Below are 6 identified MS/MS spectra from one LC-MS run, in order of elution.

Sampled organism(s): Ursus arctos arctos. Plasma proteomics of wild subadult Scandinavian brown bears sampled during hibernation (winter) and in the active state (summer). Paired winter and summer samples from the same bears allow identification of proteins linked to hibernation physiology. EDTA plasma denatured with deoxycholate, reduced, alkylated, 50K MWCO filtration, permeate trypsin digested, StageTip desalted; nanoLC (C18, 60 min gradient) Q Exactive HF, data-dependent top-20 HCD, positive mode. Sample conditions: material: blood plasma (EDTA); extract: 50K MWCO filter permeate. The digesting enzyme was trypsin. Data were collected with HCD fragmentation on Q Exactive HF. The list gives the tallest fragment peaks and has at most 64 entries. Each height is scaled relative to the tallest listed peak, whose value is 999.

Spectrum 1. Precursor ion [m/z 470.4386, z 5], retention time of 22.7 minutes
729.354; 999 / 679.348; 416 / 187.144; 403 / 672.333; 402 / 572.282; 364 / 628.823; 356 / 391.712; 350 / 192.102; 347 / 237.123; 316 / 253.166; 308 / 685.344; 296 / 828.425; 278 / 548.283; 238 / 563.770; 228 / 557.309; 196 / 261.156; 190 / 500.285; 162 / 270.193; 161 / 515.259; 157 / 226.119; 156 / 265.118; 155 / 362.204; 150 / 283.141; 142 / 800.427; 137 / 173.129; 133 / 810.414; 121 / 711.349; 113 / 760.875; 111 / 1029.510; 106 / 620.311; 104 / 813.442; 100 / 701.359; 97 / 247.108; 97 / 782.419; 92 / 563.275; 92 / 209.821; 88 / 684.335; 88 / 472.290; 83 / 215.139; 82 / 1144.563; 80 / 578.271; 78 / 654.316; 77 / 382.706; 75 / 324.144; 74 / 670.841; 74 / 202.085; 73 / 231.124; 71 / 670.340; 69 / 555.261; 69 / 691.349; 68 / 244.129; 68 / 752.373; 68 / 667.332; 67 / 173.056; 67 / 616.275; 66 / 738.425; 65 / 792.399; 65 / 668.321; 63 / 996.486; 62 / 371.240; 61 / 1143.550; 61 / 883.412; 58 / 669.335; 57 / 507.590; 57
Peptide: LRTEGDGVYTLNSEKHWTNK - near certain, 99%
Bonds covered: 16 of 19 | Precursor neutral mass: 2347.157 Da | Order not fixed by the main ion series: L1-R2, S13-E14, N19-K20
Peak labels: [(173.056, "internal GD"), (187.144, "internal TL-CO"), (215.139, "internal TL"), (237.123, "internal YT-CO"), (244.129, "y2-NH3+"), (247.108, "internal YT-H2O"), (253.166, "b2-NH3+"), (261.156, "y2+"), (265.118, "internal YT"), (270.193, "b2+"), (324.144, "internal HW"), (362.204, "y3+"), (371.240, "b3+"), (472.290, "a4+"), (500.285, "b4+"), (507.590, "y12+++"), (515.259, "y8++"), (548.283, "y4+"), (557.309, "b5+"), (563.275, "y9-H2O++"), (563.770, "y9-NH3++"), (572.282, "y9++"), (620.311, "y10-NH3++"), (628.823, "y10++"), (654.316, "b6-H2O+"), (667.332, "y5-H2O+"), (668.321, "y5-NH3+"), (670.340, "y11-H2O++"), (670.841, "y11-NH3++"), (672.333, "b6+"), (679.348, "y11++"), (685.344, "y5+"), (701.359, "a7+"), (711.349, "b7-H2O+"), (729.354, "b7+"), (752.373, "y12-NH3++"), (760.875, "y12++"), (800.427, "a8+"), (810.414, "y13++"), (813.442, "y6+"), (828.425, "b8+"), (1029.510, "y8+"), (1143.550, "y9+"), (1144.563, "y9+ 13C")]

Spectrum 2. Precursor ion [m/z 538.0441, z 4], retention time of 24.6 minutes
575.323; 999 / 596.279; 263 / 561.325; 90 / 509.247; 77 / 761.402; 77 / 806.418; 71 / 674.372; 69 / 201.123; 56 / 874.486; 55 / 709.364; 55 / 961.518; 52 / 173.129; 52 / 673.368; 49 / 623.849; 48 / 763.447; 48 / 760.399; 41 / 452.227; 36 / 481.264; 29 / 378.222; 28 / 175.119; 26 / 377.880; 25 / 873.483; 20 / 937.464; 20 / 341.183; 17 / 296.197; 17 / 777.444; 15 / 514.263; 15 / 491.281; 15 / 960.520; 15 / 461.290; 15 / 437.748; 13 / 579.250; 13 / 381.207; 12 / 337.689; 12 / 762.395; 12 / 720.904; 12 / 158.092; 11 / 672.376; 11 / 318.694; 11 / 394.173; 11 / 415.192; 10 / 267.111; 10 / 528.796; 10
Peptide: REEVPTLRPAPPPISGGGYR - near certain, 99%
Bonds covered: 11 of 19 | Precursor neutral mass: 2148.147 Da | Order not fixed by the main ion series: R1-E3, P5-R8, P9-A10, G17-Y19
Peak labels: [(158.092, "y1-NH3+"), (173.129, "internal IS-CO"), (175.119, "y1+"), (201.123, "internal IS"), (415.192, "b3+"), (452.227, "y4+"), (491.281, "b8++"), (509.247, "y5+"), (514.263, "b4+"), (575.323, "b10++"), (579.250, "y6-NH3+"), (596.279, "y6+"), (623.849, "b11++"), (672.376, "b12++"), (709.364, "y7+"), (720.904, "b13++"), (777.444, "b14++"), (806.418, "y8+")]

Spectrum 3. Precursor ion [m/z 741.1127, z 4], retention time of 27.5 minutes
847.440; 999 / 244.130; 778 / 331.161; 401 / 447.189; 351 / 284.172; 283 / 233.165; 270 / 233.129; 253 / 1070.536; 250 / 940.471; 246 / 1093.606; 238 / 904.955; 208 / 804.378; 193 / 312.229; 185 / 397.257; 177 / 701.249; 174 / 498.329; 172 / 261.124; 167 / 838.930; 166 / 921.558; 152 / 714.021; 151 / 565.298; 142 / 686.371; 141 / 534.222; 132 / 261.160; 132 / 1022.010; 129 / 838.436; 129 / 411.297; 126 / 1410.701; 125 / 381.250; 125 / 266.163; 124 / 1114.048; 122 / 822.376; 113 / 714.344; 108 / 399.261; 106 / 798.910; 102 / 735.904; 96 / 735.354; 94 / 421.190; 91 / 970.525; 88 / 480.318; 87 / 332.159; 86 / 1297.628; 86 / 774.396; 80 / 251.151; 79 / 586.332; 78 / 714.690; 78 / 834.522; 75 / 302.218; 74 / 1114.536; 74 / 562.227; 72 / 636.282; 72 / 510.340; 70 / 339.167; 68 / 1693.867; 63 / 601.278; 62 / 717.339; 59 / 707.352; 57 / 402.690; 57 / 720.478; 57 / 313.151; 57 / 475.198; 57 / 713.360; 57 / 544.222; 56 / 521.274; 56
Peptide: FLC(+57.02)TGGVSPYADPNTC(+57.02)KGDSGGPLIIHK - near certain, 99%
Bonds covered: 17 of 27 | Precursor neutral mass: 2960.422 Da | Order not fixed by the main ion series: F1-L2, T4-G6, N14-K17, G18-D19, P23-L24, H27-K28
Peak labels: [(233.129, "internal PY-CO"), (233.165, "a2+"), (244.130, "internal GVS"), (251.151, "internal IH"), (261.124, "internal PY"), (261.160, "b2+"), (266.163, "y2-H2O+"), (284.172, "y2+"), (313.151, "internal PNT"), (332.159, "internal PYA"), (381.250, "internal GPLI"), (397.257, "y3+"), (421.190, "b3+"), (447.189, "internal PYAD"), (510.340, "y4+"), (565.298, "y16+++"), (601.278, "internal PNTC(+57.02)K"), (636.282, "b6+"), (707.352, "a7+"), (714.021, "y20+++"), (717.339, "b7-H2O+"), (720.478, "y6+"), (735.354, "b7+"), (798.910, "y15++"), (804.378, "b8-H2O+"), (822.376, "b8+"), (834.522, "y8+"), (838.436, "y16-H2O++"), (838.930, "y16-NH3++"), (847.440, "y16++"), (904.955, "y17++"), (921.558, "y9+"), (940.471, "y18++"), (1022.010, "y19++"), (1070.536, "y20++"), (1093.606, "y11+"), (1114.048, "y21++"), (1693.867, "y16+")]

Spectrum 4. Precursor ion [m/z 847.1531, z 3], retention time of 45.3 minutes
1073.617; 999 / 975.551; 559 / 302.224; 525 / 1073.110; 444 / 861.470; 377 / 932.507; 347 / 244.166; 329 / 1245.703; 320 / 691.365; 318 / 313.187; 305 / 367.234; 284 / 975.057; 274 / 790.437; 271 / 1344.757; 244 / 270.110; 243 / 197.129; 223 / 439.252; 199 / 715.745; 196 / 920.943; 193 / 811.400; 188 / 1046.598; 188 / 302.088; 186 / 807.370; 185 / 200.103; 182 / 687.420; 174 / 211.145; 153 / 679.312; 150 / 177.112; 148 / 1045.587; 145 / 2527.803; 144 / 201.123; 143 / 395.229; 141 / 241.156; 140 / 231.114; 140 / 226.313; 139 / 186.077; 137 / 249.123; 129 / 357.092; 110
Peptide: (-17.03)-QGLLPVLESFKVSLLAAVDEATKK - very likely, 90%
Bonds covered: 9 of 23 | Precursor neutral mass: 2538.437 Da | Order not fixed by the main ion series: Q1-L4, P5-V6, L7-K11, S13-L14, D19-K24
Peak labels: [(367.234, "a4+"), (395.229, "b4+"), (439.252, "internal PVLE"), (687.420, "b7-NH3+"), (691.365, "y6+"), (790.437, "y7+"), (861.470, "y8+"), (932.507, "y9+"), (975.057, "y18++"), (975.551, "y18++ 13C"), (1045.587, "y10+"), (1046.598, "y10+ 13C"), (1073.110, "y20++"), (1073.617, "y20++ 13C"), (1245.703, "y12+"), (1344.757, "y13+")]

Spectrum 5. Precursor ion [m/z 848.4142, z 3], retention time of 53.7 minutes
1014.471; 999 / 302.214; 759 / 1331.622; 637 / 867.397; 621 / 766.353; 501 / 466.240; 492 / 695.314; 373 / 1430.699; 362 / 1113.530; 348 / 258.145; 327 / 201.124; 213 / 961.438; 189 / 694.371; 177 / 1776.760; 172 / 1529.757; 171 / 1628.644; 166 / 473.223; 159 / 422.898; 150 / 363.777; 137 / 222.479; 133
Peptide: SLGISPFHEYAEVVFTANDSGFR - very likely, 90%
Bonds covered: 9 of 22 | Precursor neutral mass: 2542.221 Da | Order not fixed by the main ion series: S1-L2, I4-E12, N18-D19, S20-R23
Peak labels: [(201.124, "b2+"), (258.145, "b3+"), (466.240, "y4+"), (695.314, "y6+"), (766.353, "y7+"), (867.397, "y8+"), (1014.471, "y9+"), (1113.530, "y10+"), (1331.622, "b12+"), (1430.699, "b13+"), (1529.757, "b14+")]

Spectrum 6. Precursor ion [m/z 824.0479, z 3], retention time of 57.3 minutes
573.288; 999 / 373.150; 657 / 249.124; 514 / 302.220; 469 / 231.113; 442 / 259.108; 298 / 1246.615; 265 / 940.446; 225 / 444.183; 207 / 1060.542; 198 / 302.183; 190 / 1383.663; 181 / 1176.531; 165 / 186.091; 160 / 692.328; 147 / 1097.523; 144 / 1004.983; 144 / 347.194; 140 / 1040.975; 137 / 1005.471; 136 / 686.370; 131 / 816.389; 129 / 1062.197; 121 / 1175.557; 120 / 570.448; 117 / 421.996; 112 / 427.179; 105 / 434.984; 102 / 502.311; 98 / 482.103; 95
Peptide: EFNAETFTFHADLC(+57.02)TLPEAEK - near certain, 99%
Bonds covered: 11 of 20 | Precursor neutral mass: 2469.122 Da | Order not fixed by the main ion series: E1-F2, N3-A4, T6-F7, T8-F9, L13-T15, P17-E18, A19-K21
Peak labels: [(249.124, "a2+"), (259.108, "b2-H2O+"), (347.194, "y3+"), (373.150, "b3-H2O+"), (444.183, "b4-H2O+"), (573.288, "y5+"), (686.370, "y6+"), (692.328, "y12++"), (816.389, "y14++"), (940.446, "y16++"), (1004.983, "y17++"), (1060.542, "y9+"), (1097.523, "y19++"), (1175.557, "y10+"), (1246.615, "y11+"), (1383.663, "y12+")]